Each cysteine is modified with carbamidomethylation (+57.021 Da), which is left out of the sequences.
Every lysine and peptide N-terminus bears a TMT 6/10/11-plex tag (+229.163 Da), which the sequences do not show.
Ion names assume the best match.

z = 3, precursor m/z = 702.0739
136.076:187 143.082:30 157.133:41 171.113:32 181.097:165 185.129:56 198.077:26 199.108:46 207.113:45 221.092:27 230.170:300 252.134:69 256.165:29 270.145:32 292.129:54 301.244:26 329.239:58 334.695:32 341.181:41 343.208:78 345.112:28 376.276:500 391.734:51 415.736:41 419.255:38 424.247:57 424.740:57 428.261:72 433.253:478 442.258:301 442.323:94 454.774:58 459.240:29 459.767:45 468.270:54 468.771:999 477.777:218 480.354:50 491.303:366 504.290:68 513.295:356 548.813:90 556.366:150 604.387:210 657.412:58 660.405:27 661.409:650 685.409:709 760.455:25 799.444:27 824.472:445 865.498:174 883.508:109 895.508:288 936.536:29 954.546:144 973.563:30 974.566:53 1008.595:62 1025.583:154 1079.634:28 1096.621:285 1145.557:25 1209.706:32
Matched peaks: y1 +K (376.276), y2 +D (491.303), y3 +L (604.387), y4 +G (661.409), y5 +Y (824.472), y6 +A (895.508), y7 +L (1008.595), y8 +A (1079.634), b1 +V (329.239), b2 +I (442.323), b3 +N (556.366), b4 +E (685.409), b6 +PT (883.508), b7 +A (954.546), b8 +A (1025.583), b9 +A (1096.621), b10 +L (1209.706), b6-18 (865.498), b7-18 (936.536), a1 (301.244), a4 (657.412), internal AA (143.082), internal AL-28 (157.133), internal GL (171.113), internal PT-18 (181.097), internal AL (185.129), internal PT (199.108), internal YG (221.092), internal PTA-18 (252.134), internal AAL (256.165), internal PTA (270.145), internal AYG (292.129), internal PTAA (341.181), immonium Y (136.076), intact tag (230.170)
Sequence: VINEPTAAALAYGLDK
Reliability: 99%
Monoisotopic mass: 2103.1982 Da; Share of listed intensity explained: 62%; Cleavages seen: 14 of 15; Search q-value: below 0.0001; Protein's organism: Rattus norvegicus

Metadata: Sample source (organism): Rattus norvegicus. The sample: strain: INS-1E; material: cell lysate; medium: Krebs-Ringer bicarbonate HEPES buffer; multiplexed conditions: high glucose 16.7 mM and low glucose 2.5 mM at 5, 30 and 60 min. Enzymatic digestion was performed using trypsin. Analysis was carried out on LTQ Orbitrap Elite.